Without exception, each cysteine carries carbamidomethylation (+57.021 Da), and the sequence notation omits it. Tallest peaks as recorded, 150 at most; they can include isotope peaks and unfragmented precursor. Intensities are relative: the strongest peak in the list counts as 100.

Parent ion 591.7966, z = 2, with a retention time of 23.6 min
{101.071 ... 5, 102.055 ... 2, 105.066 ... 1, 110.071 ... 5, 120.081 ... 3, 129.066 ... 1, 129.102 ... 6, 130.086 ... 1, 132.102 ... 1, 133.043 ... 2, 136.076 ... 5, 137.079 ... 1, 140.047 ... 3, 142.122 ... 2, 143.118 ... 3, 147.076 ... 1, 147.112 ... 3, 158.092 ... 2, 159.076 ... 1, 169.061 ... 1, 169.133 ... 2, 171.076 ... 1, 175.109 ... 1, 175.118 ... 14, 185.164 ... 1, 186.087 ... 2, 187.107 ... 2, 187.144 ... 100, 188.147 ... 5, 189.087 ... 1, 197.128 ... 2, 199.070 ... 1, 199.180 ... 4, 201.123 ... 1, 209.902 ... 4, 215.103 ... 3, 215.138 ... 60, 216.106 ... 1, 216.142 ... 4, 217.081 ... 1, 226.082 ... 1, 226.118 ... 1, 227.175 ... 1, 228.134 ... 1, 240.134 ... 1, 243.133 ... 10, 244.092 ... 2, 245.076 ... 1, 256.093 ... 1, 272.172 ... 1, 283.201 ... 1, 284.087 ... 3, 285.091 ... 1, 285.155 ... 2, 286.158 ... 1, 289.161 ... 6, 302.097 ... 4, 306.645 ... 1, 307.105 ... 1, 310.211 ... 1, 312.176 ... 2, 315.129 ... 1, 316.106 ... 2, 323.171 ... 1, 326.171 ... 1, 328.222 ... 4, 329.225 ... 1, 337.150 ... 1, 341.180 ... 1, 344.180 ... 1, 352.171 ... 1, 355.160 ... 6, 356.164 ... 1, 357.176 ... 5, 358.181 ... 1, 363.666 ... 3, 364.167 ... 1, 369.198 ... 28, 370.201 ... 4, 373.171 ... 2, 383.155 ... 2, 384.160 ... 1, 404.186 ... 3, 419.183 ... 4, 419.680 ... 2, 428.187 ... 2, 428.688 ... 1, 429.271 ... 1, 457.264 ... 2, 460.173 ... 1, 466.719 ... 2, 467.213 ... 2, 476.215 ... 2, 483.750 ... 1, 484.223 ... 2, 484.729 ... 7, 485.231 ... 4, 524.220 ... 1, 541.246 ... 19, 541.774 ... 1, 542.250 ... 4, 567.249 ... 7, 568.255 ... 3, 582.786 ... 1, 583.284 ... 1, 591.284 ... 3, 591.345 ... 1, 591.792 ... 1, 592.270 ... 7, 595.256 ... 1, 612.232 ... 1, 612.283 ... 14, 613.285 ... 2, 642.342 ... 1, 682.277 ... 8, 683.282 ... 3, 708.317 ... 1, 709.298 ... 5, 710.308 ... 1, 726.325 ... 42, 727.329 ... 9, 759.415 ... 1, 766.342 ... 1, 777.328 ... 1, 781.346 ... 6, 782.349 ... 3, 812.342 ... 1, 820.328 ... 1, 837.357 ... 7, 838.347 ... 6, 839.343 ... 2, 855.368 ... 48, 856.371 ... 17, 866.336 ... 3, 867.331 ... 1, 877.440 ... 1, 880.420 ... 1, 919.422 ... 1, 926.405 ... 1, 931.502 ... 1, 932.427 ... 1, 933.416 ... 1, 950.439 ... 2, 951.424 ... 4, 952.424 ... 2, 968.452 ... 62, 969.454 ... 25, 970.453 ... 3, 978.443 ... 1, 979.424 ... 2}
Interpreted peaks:
| m/z | ion |
|---|---|
| 101.07 | int. AG-CO |
| 102.06 | imm. E |
| 110.07 | imm. H |
| 129.07 | int. AG |
| 158.09 | y1-NH3 |
| 175.12 | y1 |
| 186.09 | int. NA |
| 187.14 | a2 |
| 188.15 | a2 iso1 |
| 197.13 | b2-H2O |
| 199.18 | int. II-CO |
| 215.14 | b2 |
| 216.14 | b2 iso1 |
| 226.08 | int. EN-H2O |
| 227.18 | int. II |
| 243.13 | int. IE |
| 244.09 | int. EN |
| 306.65 | y6++ |
| 310.21 | b3-H2O |
| 312.18 | y2 |
| 315.13 | int. ENA |
| 328.22 | b3 |
| 329.23 | b3 iso1 |
| 352.17 | y3-NH3 |
| 357.18 | int. IEN |
| 358.18 | int. IEN iso1 |
| 363.67 | y7++ |
| 364.17 | y7++ iso1 |
| 369.20 | y3 |
| 370.20 | y3 iso1 |
| 419.18 | y8-H2O++ |
| 428.19 | y8++ |
| 428.69 | y8++ iso1 |
| 429.27 | a4 |
| 457.26 | b4 |
| 476.22 | y9-NH3++ |
| 484.22 | y4 |
| 484.73 | y9++ |
| 485.23 | y9++ iso1 |
| 524.22 | y5-NH3 |
| 541.25 | y5 |
| 542.25 | y5 iso1 |
| 582.79 | parent-H2O++ |
| 583.28 | parent-NH3++ |
| 591.79 | parent++ |
| 595.26 | y6-NH3 |
| 612.28 | y6 |
| 613.29 | y6 iso1 |
| 642.34 | b6 |
| 708.32 | y7-H2O |
| 709.30 | y7-NH3 |
| 710.31 | y7-NH3 iso1 |
| 726.33 | y7 |
| 727.33 | y7 iso1 |
| 837.36 | y8-H2O |
| 838.35 | y8-NH3 |
| 855.37 | y8 |
| 856.37 | y8 iso1 |
| 950.44 | y9-H2O |
| 951.42 | y9-NH3 |
| 952.42 | y9-NH3 iso1 |
| 968.45 | y9 |
| 969.45 | y9 iso1 |
| 970.45 | y9 iso2 |
Peptide: TIIENAGDGHR [almost certain, 99%]
Modifications: none; Calculated monoisotopic mass: 1181.5789 Da; Mass error: -0.2 ppm; Share of listed intensity explained: 77%; Bonds covered: 9 of 10; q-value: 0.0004; From protein: Major antigen-like (LOC116302485, A0A6P8ILG1); Protein positions: 1567-1577

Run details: Biological source: Actinia fragacea. Sample conditions: extract: SDT buffer protein extract, trypsin digest. Proteins were digested with trypsin. Instrument for these spectra: Q Exactive HF.